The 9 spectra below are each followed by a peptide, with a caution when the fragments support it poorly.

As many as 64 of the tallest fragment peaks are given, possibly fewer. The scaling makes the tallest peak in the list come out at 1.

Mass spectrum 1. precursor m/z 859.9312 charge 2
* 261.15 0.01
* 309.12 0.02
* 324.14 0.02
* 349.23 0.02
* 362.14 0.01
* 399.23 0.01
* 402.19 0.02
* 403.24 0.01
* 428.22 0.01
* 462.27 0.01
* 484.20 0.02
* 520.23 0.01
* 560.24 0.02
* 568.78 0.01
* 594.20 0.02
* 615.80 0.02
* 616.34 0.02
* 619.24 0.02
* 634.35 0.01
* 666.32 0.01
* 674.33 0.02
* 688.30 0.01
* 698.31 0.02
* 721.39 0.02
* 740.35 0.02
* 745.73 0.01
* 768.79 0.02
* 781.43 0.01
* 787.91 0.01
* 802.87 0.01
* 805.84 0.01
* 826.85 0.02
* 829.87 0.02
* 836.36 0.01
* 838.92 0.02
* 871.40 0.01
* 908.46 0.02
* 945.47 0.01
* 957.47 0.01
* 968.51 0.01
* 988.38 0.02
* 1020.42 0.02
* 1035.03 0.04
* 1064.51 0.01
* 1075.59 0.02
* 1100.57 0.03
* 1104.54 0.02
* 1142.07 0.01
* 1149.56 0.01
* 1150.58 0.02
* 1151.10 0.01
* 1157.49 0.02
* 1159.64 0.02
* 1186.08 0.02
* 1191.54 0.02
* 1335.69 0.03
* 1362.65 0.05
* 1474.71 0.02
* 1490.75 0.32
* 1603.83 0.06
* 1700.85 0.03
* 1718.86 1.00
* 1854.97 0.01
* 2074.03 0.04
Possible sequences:
#1 DLPPDTTLLDLQNNK + a sodium ion in place of a proton (+21.982 Da) (site open) (prob. 40%)
Measured neutral mass: 1717.848 Da
Assigned peaks:
* 261.15 0.01 ?
* 309.12 0.02 ?
* 324.14 0.02 ?
* 349.23 0.02 ?
* 362.14 0.01 ?
* 399.23 0.01 ?
* 402.19 0.02 ?
* 403.24 0.01 ?
* 428.22 0.01 ?
* 462.27 0.01 ?
* 484.20 0.02 ?
* 520.23 0.01 ?
* 560.24 0.02 b5
* 568.78 0.01 ?
* 594.20 0.02 ?
* 615.80 0.02 ?
* 616.34 0.02 y5
* 619.24 0.02 ?
* 634.35 0.01 ?
* 666.32 0.01 ?
* 674.33 0.02 ?
* 688.30 0.01 ?
* 698.31 0.02 ?
* 721.39 0.02 ?
* 740.35 0.02 ?
* 745.73 0.01 ?
* 768.79 0.02 ?
* 781.43 0.01 ?
* 787.91 0.01 ?
* 802.87 0.01 ?
* 805.84 0.01 ?
* 826.85 0.02 ?
* 829.87 0.02 ?
* 836.36 0.01 ?
* 838.92 0.02 ?
* 871.40 0.01 ?
* 908.46 0.02 ?
* 945.47 0.01 ?
* 957.47 0.01 ?
* 968.51 0.01 ?
* 988.38 0.02 ?
* 1020.42 0.02 ?
* 1035.03 0.04 ?
* 1064.51 0.01 ?
* 1075.59 0.02 ?
* 1100.57 0.03 ?
* 1104.54 0.02 ?
* 1142.07 0.01 ?
* 1149.56 0.01 ?
* 1150.58 0.02 ?
* 1151.10 0.01 ?
* 1157.49 0.02 ?
* 1159.64 0.02 y10
* 1186.08 0.02 ?
* 1191.54 0.02 ?
* 1335.69 0.03 ?
* 1362.65 0.05 ?
* 1474.71 0.02 ?
* 1490.75 0.32 y13
* 1603.83 0.06 y14
* 1700.85 0.03 ?
* 1718.86 1.00 precursor
* 1854.97 0.01 ?
* 2074.03 0.04 ?

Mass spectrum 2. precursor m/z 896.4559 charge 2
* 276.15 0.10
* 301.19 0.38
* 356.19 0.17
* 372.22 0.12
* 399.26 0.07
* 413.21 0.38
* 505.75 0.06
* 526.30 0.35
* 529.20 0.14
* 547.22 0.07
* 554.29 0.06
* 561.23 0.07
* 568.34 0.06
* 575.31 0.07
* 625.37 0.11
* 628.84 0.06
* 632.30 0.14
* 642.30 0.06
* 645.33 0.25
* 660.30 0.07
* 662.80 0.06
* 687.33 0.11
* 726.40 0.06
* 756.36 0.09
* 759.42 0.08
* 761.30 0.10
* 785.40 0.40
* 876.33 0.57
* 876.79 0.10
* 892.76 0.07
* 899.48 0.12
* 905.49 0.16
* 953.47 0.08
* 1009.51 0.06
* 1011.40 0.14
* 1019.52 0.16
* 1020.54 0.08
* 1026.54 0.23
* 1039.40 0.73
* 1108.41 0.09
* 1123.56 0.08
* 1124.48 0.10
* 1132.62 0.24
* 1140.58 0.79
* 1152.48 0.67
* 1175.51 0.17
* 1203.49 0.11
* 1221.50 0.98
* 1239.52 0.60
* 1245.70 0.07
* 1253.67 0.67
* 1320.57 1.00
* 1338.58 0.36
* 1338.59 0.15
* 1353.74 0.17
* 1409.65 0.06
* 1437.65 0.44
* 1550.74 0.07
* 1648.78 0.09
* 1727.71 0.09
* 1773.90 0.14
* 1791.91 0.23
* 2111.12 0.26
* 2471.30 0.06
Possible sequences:
#1 WTDGSIINFISWAPGK (prob. 90%)
Calculated monoisotopic mass: 1790.8992 Da
Share of listed intensity explained: 14%
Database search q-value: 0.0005
From protein: C-type mannose receptor 2 (MRC2, Q9UBG0)
Measured neutral mass: 1790.897 Da
Assigned peaks:
* 276.15 0.10 ?
* 301.19 0.38 y3
* 356.19 0.17 ?
* 372.22 0.12 y4
* 399.26 0.07 ?
* 413.21 0.38 ?
* 505.75 0.06 ?
* 526.30 0.35 ?
* 529.20 0.14 b5-H2O
* 547.22 0.07 b5
* 554.29 0.06 ?
* 561.23 0.07 ?
* 568.34 0.06 ?
* 575.31 0.07 ?
* 625.37 0.11 ?
* 628.84 0.06 ?
* 632.30 0.14 ?
* 642.30 0.06 ?
* 645.33 0.25 y6
* 660.30 0.07 b6
* 662.80 0.06 ?
* 687.33 0.11 ?
* 726.40 0.06 ?
* 756.36 0.09 ?
* 759.42 0.08 ?
* 761.30 0.10 ?
* 785.40 0.40 ?
* 876.33 0.57 ?
* 876.79 0.10 ?
* 892.76 0.07 ?
* 899.48 0.12 ?
* 905.49 0.16 y8
* 953.47 0.08 ?
* 1009.51 0.06 ?
* 1011.40 0.14 ?
* 1019.52 0.16 y9
* 1020.54 0.08 ?
* 1026.54 0.23 ?
* 1039.40 0.73 ?
* 1108.41 0.09 ?
* 1123.56 0.08 ?
* 1124.48 0.10 ?
* 1132.62 0.24 y10
* 1140.58 0.79 ?
* 1152.48 0.67 ?
* 1175.51 0.17 ?
* 1203.49 0.11 ?
* 1221.50 0.98 ?
* 1239.52 0.60 ?
* 1245.70 0.07 y11
* 1253.67 0.67 ?
* 1320.57 1.00 ?
* 1338.58 0.36 ?
* 1338.59 0.15 ?
* 1353.74 0.17 ?
* 1409.65 0.06 ?
* 1437.65 0.44 ?
* 1550.74 0.07 ?
* 1648.78 0.09 ?
* 1727.71 0.09 ?
* 1773.90 0.14 ?
* 1791.91 0.23 precursor
* 2111.12 0.26 ?
* 2471.30 0.06 ?

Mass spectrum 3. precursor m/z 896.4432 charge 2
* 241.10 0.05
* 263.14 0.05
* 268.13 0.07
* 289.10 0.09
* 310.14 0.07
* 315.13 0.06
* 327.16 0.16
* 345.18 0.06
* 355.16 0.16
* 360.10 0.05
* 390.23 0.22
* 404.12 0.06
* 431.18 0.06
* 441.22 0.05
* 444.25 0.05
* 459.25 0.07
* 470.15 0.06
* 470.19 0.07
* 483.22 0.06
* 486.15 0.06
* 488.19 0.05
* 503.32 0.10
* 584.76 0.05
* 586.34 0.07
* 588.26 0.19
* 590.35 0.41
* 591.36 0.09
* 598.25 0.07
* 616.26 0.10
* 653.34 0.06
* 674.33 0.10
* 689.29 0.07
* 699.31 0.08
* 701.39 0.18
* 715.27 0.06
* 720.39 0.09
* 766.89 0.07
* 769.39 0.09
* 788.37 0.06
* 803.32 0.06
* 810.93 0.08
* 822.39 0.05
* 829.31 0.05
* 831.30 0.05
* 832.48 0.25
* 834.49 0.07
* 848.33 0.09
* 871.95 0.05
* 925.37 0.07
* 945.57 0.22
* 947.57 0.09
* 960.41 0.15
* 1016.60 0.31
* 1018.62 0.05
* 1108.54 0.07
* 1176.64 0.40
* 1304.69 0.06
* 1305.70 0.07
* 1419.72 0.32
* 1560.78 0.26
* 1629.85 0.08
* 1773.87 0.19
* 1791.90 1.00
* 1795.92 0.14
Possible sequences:
#1 GDSIDQC(+57.02)ALIQ(+0.98)SIKDK (prob. 95%)
Calculated monoisotopic mass: 1790.8720 Da
Share of listed intensity explained: 46%
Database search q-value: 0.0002
From protein: Collagen alpha-3(VI) chain (COL6A3, P12111)
Measured neutral mass: 1790.872 Da
Assigned peaks:
* 241.10 0.05 ?
* 263.14 0.05 ?
* 268.13 0.07 ?
* 289.10 0.09 internal QC(+57.02)
* 310.14 0.07 ?
* 315.13 0.06 ?
* 327.16 0.16 ?
* 345.18 0.06 ?
* 355.16 0.16 b4-H2O
* 360.10 0.05 ?
* 390.23 0.22 y3
* 404.12 0.06 ?
* 431.18 0.06 internal DSID
* 441.22 0.05 ?
* 444.25 0.05 ?
* 459.25 0.07 ?
* 470.15 0.06 ?
* 470.19 0.07 b5-H2O
* 483.22 0.06 ?
* 486.15 0.06 ?
* 488.19 0.05 b5
* 503.32 0.10 y4
* 584.76 0.05 ?
* 586.34 0.07 ?
* 588.26 0.19 a6
* 590.35 0.41 y5
* 591.36 0.09 ?
* 598.25 0.07 b6-H2O
* 616.26 0.10 b6
* 653.34 0.06 ?
* 674.33 0.10 ?
* 689.29 0.07 ?
* 699.31 0.08 ?
* 701.39 0.18 y6-H2O
* 715.27 0.06 ?
* 720.39 0.09 ?
* 766.89 0.07 y13 2+
* 769.39 0.09 ?
* 788.37 0.06 ?
* 803.32 0.06 ?
* 810.93 0.08 ?
* 822.39 0.05 ?
* 829.31 0.05 b8-H2O
* 831.30 0.05 ?
* 832.48 0.25 y7
* 834.49 0.07 ?
* 848.33 0.09 ?
* 871.95 0.05 ?
* 925.37 0.07 ?
* 945.57 0.22 y8
* 947.57 0.09 ?
* 960.41 0.15 b9
* 1016.60 0.31 y9
* 1018.62 0.05 ?
* 1108.54 0.07 ?
* 1176.64 0.40 y10
* 1304.69 0.06 y11
* 1305.70 0.07 y11 isotope
* 1419.72 0.32 y12
* 1560.78 0.26 ?
* 1629.85 0.08 ?
* 1773.87 0.19 ?
* 1791.90 1.00 ?
* 1795.92 0.14 ?

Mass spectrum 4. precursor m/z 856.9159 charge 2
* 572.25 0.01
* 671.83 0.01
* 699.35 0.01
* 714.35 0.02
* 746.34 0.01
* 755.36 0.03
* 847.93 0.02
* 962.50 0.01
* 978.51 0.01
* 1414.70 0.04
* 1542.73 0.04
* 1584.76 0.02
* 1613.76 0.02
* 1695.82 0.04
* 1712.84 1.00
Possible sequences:
#1 VAEAHENIIHGSGATGK + a sodium ion in place of a proton (+21.982 Da) (site open) (prob. 40%)
Measured neutral mass: 1711.817 Da
Assigned peaks:
* 572.25 0.01 ?
* 671.83 0.01 y13 2+
* 699.35 0.01 ?
* 714.35 0.02 y8
* 746.34 0.01 b15-H2O 2+
* 755.36 0.03 b15 2+
* 847.93 0.02 precursor-H2O 2+
* 962.50 0.01 ?
* 978.51 0.01 ?
* 1414.70 0.04 ?
* 1542.73 0.04 y15
* 1584.76 0.02 ?
* 1613.76 0.02 y16
* 1695.82 0.04 ?
* 1712.84 1.00 precursor

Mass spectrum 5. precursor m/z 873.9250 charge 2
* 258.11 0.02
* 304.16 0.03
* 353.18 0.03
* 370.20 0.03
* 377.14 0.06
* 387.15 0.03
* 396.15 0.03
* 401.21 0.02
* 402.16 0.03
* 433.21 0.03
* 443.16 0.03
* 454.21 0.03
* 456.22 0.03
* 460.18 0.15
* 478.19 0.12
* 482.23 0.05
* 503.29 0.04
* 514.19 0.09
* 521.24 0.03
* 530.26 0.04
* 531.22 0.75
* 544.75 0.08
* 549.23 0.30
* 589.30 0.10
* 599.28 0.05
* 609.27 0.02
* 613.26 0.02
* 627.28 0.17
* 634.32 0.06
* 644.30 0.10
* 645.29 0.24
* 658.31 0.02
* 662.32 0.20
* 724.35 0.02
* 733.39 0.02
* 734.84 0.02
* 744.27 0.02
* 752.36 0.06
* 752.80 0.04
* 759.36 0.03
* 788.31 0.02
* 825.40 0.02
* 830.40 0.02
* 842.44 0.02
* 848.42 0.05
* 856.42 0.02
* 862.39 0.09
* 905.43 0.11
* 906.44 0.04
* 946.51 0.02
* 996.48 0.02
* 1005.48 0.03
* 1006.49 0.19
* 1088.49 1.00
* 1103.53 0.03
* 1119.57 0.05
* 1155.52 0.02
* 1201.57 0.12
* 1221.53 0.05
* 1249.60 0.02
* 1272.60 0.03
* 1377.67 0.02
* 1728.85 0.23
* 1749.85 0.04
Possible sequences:
#1 QIQEEITGN(+0.98)TEALSGR (prob. 90%)
Calculated monoisotopic mass: 1745.8432 Da
Share of listed intensity explained: 12%
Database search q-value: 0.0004
From protein: Alpha-parvin (PARVA, Q9NVD7)
Measured neutral mass: 1745.835 Da
Assigned peaks:
* 258.11 0.02 ?
* 304.16 0.03 ?
* 353.18 0.03 b3-NH3
* 370.20 0.03 b3
* 377.14 0.06 ?
* 387.15 0.03 ?
* 396.15 0.03 ?
* 401.21 0.02 ?
* 402.16 0.03 ?
* 433.21 0.03 ?
* 443.16 0.03 ?
* 454.21 0.03 ?
* 456.22 0.03 ?
* 460.18 0.15 ?
* 478.19 0.12 ?
* 482.23 0.05 b4-NH3
* 503.29 0.04 y5
* 514.19 0.09 ?
* 521.24 0.03 ?
* 530.26 0.04 ?
* 531.22 0.75 ?
* 544.75 0.08 ?
* 549.23 0.30 ?
* 589.30 0.10 ?
* 599.28 0.05 ?
* 609.27 0.02 ?
* 613.26 0.02 ?
* 627.28 0.17 ?
* 634.32 0.06 ?
* 644.30 0.10 ?
* 645.29 0.24 ?
* 658.31 0.02 ?
* 662.32 0.20 ?
* 724.35 0.02 b6-NH3
* 733.39 0.02 y7
* 734.84 0.02 ?
* 744.27 0.02 ?
* 752.36 0.06 ?
* 752.80 0.04 ?
* 759.36 0.03 ?
* 788.31 0.02 ?
* 825.40 0.02 b7-NH3
* 830.40 0.02 y8-H2O
* 842.44 0.02 b7
* 848.42 0.05 y8
* 856.42 0.02 ?
* 862.39 0.09 ?
* 905.43 0.11 y9
* 906.44 0.04 ?
* 946.51 0.02 ?
* 996.48 0.02 b9-H2O
* 1005.48 0.03 ?
* 1006.49 0.19 y10
* 1088.49 1.00 ?
* 1103.53 0.03 ?
* 1119.57 0.05 y11
* 1155.52 0.02 ?
* 1201.57 0.12 ?
* 1221.53 0.05 ?
* 1249.60 0.02 ?
* 1272.60 0.03 ?
* 1377.67 0.02 y13
* 1728.85 0.23 ?
* 1749.85 0.04 ?

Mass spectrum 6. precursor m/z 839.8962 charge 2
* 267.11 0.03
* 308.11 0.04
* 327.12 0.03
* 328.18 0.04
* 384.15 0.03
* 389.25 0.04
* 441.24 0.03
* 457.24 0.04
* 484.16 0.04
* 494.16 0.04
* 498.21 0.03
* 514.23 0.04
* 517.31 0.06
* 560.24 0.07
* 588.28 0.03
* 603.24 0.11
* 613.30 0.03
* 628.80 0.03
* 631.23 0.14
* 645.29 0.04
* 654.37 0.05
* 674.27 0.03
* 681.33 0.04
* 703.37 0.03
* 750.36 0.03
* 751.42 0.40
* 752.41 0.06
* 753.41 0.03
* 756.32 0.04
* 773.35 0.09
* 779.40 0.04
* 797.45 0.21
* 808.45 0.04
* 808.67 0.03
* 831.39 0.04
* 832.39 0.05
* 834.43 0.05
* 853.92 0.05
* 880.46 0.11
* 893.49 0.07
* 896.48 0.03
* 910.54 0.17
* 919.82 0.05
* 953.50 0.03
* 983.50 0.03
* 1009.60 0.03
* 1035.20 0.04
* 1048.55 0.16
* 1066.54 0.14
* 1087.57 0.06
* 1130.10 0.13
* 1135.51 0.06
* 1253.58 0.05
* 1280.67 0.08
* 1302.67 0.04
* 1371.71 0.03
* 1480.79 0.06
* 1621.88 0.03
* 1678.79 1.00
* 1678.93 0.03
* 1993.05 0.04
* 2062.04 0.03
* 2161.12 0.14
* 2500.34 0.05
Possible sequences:
#1 FC(+57.02)ADHPFLFFIQH (prob. 25%)
Measured neutral mass: 1677.778 Da
Assigned peaks:
* 267.11 0.03 y2-NH3
* 308.11 0.04 b2
* 327.12 0.03 ?
* 328.18 0.04 ?
* 384.15 0.03 ?
* 389.25 0.04 ?
* 441.24 0.03 ?
* 457.24 0.04 ?
* 484.16 0.04 ?
* 494.16 0.04 b4
* 498.21 0.03 ?
* 514.23 0.04 ?
* 517.31 0.06 ?
* 560.24 0.07 ?
* 588.28 0.03 ?
* 603.24 0.11 a5
* 613.30 0.03 ?
* 628.80 0.03 ?
* 631.23 0.14 b5
* 645.29 0.04 ?
* 654.37 0.05 ?
* 674.27 0.03 ?
* 681.33 0.04 ?
* 703.37 0.03 ?
* 750.36 0.03 ?
* 751.42 0.40 ?
* 752.41 0.06 ?
* 753.41 0.03 ?
* 756.32 0.04 ?
* 773.35 0.09 ?
* 779.40 0.04 ?
* 797.45 0.21 ?
* 808.45 0.04 ?
* 808.67 0.03 ?
* 831.39 0.04 precursor-NH3 2+
* 832.39 0.05 ?
* 834.43 0.05 ?
* 853.92 0.05 ?
* 880.46 0.11 ?
* 893.49 0.07 ?
* 896.48 0.03 ?
* 910.54 0.17 ?
* 919.82 0.05 ?
* 953.50 0.03 ?
* 983.50 0.03 ?
* 1009.60 0.03 ?
* 1035.20 0.04 ?
* 1048.55 0.16 y8
* 1066.54 0.14 ?
* 1087.57 0.06 ?
* 1130.10 0.13 ?
* 1135.51 0.06 b9
* 1253.58 0.05 ?
* 1280.67 0.08 ?
* 1302.67 0.04 ?
* 1371.71 0.03 y11
* 1480.79 0.06 ?
* 1621.88 0.03 ?
* 1678.79 1.00 ?
* 1678.93 0.03 ?
* 1993.05 0.04 ?
* 2062.04 0.03 ?
* 2161.12 0.14 ?
* 2500.34 0.05 ?

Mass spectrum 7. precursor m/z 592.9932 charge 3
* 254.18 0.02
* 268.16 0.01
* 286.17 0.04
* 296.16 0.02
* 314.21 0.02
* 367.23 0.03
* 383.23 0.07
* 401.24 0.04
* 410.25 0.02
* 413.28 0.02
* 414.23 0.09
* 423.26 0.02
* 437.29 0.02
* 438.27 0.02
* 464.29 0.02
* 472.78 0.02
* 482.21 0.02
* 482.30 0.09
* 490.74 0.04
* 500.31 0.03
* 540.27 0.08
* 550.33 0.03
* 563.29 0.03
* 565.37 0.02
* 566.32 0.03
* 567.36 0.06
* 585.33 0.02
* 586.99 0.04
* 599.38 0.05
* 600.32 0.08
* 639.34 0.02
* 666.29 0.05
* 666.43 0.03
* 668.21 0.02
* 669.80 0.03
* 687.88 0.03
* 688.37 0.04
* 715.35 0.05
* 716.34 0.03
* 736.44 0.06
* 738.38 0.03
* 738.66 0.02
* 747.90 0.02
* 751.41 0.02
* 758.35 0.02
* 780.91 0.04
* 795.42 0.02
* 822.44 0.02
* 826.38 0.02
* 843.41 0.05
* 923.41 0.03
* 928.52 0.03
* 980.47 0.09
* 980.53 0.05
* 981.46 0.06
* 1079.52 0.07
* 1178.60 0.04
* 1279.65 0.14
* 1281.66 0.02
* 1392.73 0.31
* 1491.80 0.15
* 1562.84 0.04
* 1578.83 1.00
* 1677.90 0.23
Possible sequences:
#1 VVSVLTVVHQDWLN(-17.03)GK (prob. 70%)
Measured neutral mass: 1775.958 Da
Assigned peaks:
* 254.18 0.02 ?
* 268.16 0.01 b3-H2O
* 286.17 0.04 b3
* 296.16 0.02 ?
* 314.21 0.02 internal VLT
* 367.23 0.03 ?
* 383.23 0.07 ?
* 401.24 0.04 internal SVLT
* 410.25 0.02 ?
* 413.28 0.02 ?
* 414.23 0.09 y4
* 423.26 0.02 ?
* 437.29 0.02 ?
* 438.27 0.02 ?
* 464.29 0.02 ?
* 472.78 0.02 ?
* 482.21 0.02 y8-NH3 2+
* 482.30 0.09 ?
* 490.74 0.04 y8 2+
* 500.31 0.03 ?
* 540.27 0.08 y9 2+
* 550.33 0.03 ?
* 563.29 0.03 ?
* 565.37 0.02 ?
* 566.32 0.03 ?
* 567.36 0.06 ?
* 585.33 0.02 ?
* 586.99 0.04 precursor-H2O 3+
* 599.38 0.05 b6
* 600.32 0.08 y5
* 639.34 0.02 ?
* 666.29 0.05 ?
* 666.43 0.03 ?
* 668.21 0.02 ?
* 669.80 0.03 ?
* 687.88 0.03 ?
* 688.37 0.04 ?
* 715.35 0.05 y6
* 716.34 0.03 ?
* 736.44 0.06 ?
* 738.38 0.03 ?
* 738.66 0.02 ?
* 747.90 0.02 ?
* 751.41 0.02 ?
* 758.35 0.02 ?
* 780.91 0.04 y14-H2O 2+
* 795.42 0.02 ?
* 822.44 0.02 ?
* 826.38 0.02 y7-NH3
* 843.41 0.05 y7
* 923.41 0.03 ?
* 928.52 0.03 ?
* 980.47 0.09 y8
* 980.53 0.05 ?
* 981.46 0.06 ?
* 1079.52 0.07 y9
* 1178.60 0.04 y10
* 1279.65 0.14 y11
* 1281.66 0.02 ?
* 1392.73 0.31 y12
* 1491.80 0.15 y13
* 1562.84 0.04 ?
* 1578.83 1.00 y14
* 1677.90 0.23 y15

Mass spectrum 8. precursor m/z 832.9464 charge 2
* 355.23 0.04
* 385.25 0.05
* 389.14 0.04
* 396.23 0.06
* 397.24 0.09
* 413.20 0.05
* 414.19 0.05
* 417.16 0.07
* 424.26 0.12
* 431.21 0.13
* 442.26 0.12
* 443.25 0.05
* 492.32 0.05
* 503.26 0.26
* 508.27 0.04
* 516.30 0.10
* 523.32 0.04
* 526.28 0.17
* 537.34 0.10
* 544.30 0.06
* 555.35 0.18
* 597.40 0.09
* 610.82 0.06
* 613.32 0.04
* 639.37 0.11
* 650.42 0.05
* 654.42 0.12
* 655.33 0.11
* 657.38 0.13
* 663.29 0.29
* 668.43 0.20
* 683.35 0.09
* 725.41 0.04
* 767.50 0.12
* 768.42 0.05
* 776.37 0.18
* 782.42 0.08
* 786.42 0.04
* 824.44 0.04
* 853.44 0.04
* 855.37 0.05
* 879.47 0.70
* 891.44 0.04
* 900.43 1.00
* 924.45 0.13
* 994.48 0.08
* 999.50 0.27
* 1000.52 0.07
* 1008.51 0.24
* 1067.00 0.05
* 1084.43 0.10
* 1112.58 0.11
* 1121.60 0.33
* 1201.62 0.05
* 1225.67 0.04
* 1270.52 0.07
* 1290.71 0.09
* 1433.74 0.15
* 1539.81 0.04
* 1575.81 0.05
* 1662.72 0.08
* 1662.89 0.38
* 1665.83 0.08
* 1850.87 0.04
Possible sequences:
#1 TIESILEPVAQQISH (prob. 90%)
Calculated monoisotopic mass: 1663.8781 Da
Share of listed intensity explained: 32%
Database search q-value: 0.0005
From protein: Vinculin (VCL, P18206)
Measured neutral mass: 1663.878 Da
Assigned peaks:
* 355.23 0.04 ?
* 385.25 0.05 ?
* 389.14 0.04 ?
* 396.23 0.06 internal PVAQ
* 397.24 0.09 ?
* 413.20 0.05 b4-H2O
* 414.19 0.05 ?
* 417.16 0.07 ?
* 424.26 0.12 ?
* 431.21 0.13 b4
* 442.26 0.12 ?
* 443.25 0.05 internal IESI
* 492.32 0.05 ?
* 503.26 0.26 ?
* 508.27 0.04 ?
* 516.30 0.10 a5
* 523.32 0.04 ?
* 526.28 0.17 b5-H2O
* 537.34 0.10 ?
* 544.30 0.06 b5
* 555.35 0.18 ?
* 597.40 0.09 ?
* 610.82 0.06 ?
* 613.32 0.04 ?
* 639.37 0.11 b6-H2O
* 650.42 0.05 ?
* 654.42 0.12 ?
* 655.33 0.11 ?
* 657.38 0.13 b6
* 663.29 0.29 ?
* 668.43 0.20 ?
* 683.35 0.09 y6
* 725.41 0.04 ?
* 767.50 0.12 ?
* 768.42 0.05 b7-H2O
* 776.37 0.18 ?
* 782.42 0.08 y7
* 786.42 0.04 b7
* 824.44 0.04 ?
* 853.44 0.04 ?
* 855.37 0.05 ?
* 879.47 0.70 y8
* 891.44 0.04 ?
* 900.43 1.00 ?
* 924.45 0.13 ?
* 994.48 0.08 ?
* 999.50 0.27 ?
* 1000.52 0.07 ?
* 1008.51 0.24 y9
* 1067.00 0.05 ?
* 1084.43 0.10 ?
* 1112.58 0.11 ?
* 1121.60 0.33 y10
* 1201.62 0.05 ?
* 1225.67 0.04 ?
* 1270.52 0.07 ?
* 1290.71 0.09 ?
* 1433.74 0.15 y13-NH3
* 1539.81 0.04 ?
* 1575.81 0.05 ?
* 1662.72 0.08 ?
* 1662.89 0.38 ?
* 1665.83 0.08 ?
* 1850.87 0.04 ?

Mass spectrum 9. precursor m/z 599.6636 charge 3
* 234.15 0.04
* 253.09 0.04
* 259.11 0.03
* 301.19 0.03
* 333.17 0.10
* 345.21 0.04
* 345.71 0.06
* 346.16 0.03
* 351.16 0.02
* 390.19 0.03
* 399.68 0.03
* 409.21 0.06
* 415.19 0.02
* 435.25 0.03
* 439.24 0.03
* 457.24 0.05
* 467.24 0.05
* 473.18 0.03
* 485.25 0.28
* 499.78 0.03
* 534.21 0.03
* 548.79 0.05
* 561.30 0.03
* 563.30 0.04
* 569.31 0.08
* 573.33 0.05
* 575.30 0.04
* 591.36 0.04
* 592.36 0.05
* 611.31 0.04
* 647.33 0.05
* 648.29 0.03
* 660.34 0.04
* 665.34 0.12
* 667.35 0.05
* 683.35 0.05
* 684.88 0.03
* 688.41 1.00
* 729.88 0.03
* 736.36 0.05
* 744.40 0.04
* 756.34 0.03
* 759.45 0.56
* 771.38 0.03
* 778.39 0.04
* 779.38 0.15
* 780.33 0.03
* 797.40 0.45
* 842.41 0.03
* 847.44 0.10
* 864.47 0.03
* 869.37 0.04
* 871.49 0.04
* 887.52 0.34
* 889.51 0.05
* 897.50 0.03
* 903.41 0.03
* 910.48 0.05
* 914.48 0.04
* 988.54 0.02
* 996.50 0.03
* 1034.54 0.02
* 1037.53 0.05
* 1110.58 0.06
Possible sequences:
#1 HLSFPTNIQAPAVVFR (prob. 90%)
Calculated monoisotopic mass: 1795.9733 Da
Share of listed intensity explained: 62%
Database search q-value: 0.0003
From protein: Isoform C of Fibulin-1 (FBLN1, P23142-4)
Measured neutral mass: 1795.969 Da
Assigned peaks:
* 234.15 0.04 ?
* 253.09 0.04 ?
* 259.11 0.03 ?
* 301.19 0.03 ?
* 333.17 0.10 b6-H2O 2+
* 345.21 0.04 ?
* 345.71 0.06 ?
* 346.16 0.03 ?
* 351.16 0.02 ?
* 390.19 0.03 b7-H2O 2+
* 399.68 0.03 ?
* 409.21 0.06 ?
* 415.19 0.02 ?
* 435.25 0.03 ?
* 439.24 0.03 ?
* 457.24 0.05 ?
* 467.24 0.05 b4-H2O
* 473.18 0.03 ?
* 485.25 0.28 b4
* 499.78 0.03 ?
* 534.21 0.03 ?
* 548.79 0.05 ?
* 561.30 0.03 ?
* 563.30 0.04 ?
* 569.31 0.08 ?
* 573.33 0.05 ?
* 575.30 0.04 ?
* 591.36 0.04 y5
* 592.36 0.05 ?
* 611.31 0.04 ?
* 647.33 0.05 ?
* 648.29 0.03 ?
* 660.34 0.04 ?
* 665.34 0.12 b6-H2O
* 667.35 0.05 ?
* 683.35 0.05 b6
* 684.88 0.03 ?
* 688.41 1.00 y6
* 729.88 0.03 b14-NH3 2+
* 736.36 0.05 ?
* 744.40 0.04 ?
* 756.34 0.03 ?
* 759.45 0.56 y7
* 771.38 0.03 ?
* 778.39 0.04 ?
* 779.38 0.15 b7-H2O
* 780.33 0.03 ?
* 797.40 0.45 b7
* 842.41 0.03 ?
* 847.44 0.10 ?
* 864.47 0.03 ?
* 869.37 0.04 ?
* 871.49 0.04 ?
* 887.52 0.34 y8
* 889.51 0.05 ?
* 897.50 0.03 ?
* 903.41 0.03 ?
* 910.48 0.05 b8
* 914.48 0.04 ?
* 988.54 0.02 ?
* 996.50 0.03 ?
* 1034.54 0.02 ?
* 1037.53 0.05 ?
* 1110.58 0.06 ?

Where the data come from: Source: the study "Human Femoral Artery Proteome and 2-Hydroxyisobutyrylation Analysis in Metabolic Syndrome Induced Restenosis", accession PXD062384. The sample derives from Homo sapiens. For digestion, trypsin was used. Acquired on timsTOF Pro. Processing: isotope clusters collapsed and converted to charge 1; other peaks left as measured.